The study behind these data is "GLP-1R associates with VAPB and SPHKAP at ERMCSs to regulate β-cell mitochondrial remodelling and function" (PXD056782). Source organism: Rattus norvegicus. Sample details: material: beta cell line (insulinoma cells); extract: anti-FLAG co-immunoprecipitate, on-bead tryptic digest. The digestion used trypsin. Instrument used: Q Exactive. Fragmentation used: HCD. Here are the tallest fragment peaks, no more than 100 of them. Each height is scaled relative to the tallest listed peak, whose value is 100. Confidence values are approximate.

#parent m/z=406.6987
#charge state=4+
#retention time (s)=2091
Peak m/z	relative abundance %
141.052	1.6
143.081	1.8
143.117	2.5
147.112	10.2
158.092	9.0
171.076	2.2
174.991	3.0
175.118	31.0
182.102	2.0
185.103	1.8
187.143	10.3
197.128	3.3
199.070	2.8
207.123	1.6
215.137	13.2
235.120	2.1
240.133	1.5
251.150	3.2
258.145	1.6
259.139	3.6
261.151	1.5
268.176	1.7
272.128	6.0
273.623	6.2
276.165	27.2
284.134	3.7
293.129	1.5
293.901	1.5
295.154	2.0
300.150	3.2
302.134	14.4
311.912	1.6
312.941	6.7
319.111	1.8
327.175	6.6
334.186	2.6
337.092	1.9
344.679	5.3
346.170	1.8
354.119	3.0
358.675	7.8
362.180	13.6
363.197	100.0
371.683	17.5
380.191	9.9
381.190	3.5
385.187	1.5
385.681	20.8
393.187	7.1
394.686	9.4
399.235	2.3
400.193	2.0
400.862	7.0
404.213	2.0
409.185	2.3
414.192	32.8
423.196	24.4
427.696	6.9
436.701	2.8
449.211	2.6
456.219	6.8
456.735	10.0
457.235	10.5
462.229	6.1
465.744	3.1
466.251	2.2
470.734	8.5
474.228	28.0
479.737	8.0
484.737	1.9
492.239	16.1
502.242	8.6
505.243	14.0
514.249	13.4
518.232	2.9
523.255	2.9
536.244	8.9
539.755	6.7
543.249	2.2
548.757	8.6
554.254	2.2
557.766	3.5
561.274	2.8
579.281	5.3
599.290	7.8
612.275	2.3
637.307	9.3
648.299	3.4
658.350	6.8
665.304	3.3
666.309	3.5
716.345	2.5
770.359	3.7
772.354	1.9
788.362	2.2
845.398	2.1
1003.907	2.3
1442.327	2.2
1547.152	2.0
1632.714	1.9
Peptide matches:
- ELHSSPHGLSSESTR, 99%
Mods: none | Elemental formula: C66H106N22O26 | Monoisotopic mass: 1622.7649 Da | Cleavages seen: 10 of 14 | Protein: Potassium channel tetramerization domain containing 17 (Kctd17, A0A8I6AKZ1) | Position in protein: 236-250 | Neutral mass: 1622.766 Da | Stretches of unproven order: E1-H3, P6-H7
Ion assignments:
| m/z | ion |
|---|---|
| 175.118 | y1 |
| 276.165 | y2 |
| 363.197 | y3 |
| 182.102 | y3++ |
| 492.239 | y4 |
| 380.191 | b3 |
| 554.254 | b5 |
| 788.362 | b7 |
| 394.686 | b7++ |
| 423.196 | b8++ |
| 479.737 | b9++ |
| 523.255 | b10++ |
| 158.092 | y1-NH3 |
| 259.139 | y2-NH3 |
| 346.170 | y3-NH3 |
| 474.228 | y4-H2O |
| 381.190 | y7-H2O++ |
| 362.180 | b3-H2O |
| 449.211 | b4-H2O |
| 536.244 | b5-H2O |
| 770.359 | b7-H2O |
| 385.681 | b7-H2O++ |
| 414.192 | b8-H2O++ |
| 470.734 | b9-H2O++ |
| 514.249 | b10-H2O++ |
| 557.766 | b11-H2O++ |
| 215.137 | a2 |
| 207.123 | PH-CO internal |
| 235.120 | PH internal |
| 240.133 | GLS-H2O internal |
| 251.150 | LH internal |
| 258.145 | GLS internal |